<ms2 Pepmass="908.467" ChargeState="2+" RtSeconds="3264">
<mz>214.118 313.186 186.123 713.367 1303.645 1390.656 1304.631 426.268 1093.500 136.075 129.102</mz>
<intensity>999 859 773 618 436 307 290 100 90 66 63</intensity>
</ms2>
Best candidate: NVVISPLSNYNSAFYK
Match confidence: strong, 90%
Calculated mass: 1814.9203 Da; Matched intensity: 80%; Observed mass: 1814.919 Da
Fragment annotation:
1093.50 y9
1303.65 y11 +PL
1390.66 y12 +S
214.12 b2 +NV
313.19 b3 +V
426.27 b4 +I
129.10 y1-H2O
186.12 a2
136.08 immonium Y

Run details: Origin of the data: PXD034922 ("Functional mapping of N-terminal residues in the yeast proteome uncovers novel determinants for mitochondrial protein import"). Species sampled: Saccharomyces cerevisiae. The sample: strain: BY4741; material: cells; genotype: ARD1-protein A tagged; treatment: bait Ard1p (NatA); extract: IgG affinity purification of translating ribosomes (sel-TRAP). For digestion, trypsin was used. Instrument: Q Exactive, HCD.